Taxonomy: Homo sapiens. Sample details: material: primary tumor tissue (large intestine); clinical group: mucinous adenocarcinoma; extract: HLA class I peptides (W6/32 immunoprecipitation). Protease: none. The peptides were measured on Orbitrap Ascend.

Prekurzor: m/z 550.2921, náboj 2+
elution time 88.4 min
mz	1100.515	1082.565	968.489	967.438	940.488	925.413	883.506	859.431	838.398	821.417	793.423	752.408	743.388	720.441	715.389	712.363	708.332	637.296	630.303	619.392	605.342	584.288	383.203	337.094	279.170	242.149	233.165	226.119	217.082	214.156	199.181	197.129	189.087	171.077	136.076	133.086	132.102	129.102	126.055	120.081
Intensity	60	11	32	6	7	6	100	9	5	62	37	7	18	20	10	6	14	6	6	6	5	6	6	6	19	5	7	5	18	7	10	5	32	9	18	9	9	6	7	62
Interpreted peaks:
mz,ion
120.081,F immonium
132.102,y1
136.076,Y immonium
189.087,a2
217.082,b2
279.170,y2
619.392,y5
637.296,b5
708.332,b6
720.441,y6
793.423,a7
821.417,b7
883.506,y7
940.488,a8
968.489,b8
Assignment: SEYTRALFL
Confidence: 99%
Chemical formula: C51H78N12O15; Calculated mass: 1098.5710 Da; Precursor error: -1.2 ppm; Intensity explained: 65%; Protein: MAU2 chromatid cohesion factor homolog (MAU2, Q9Y6X3); Taxon: Homo sapiens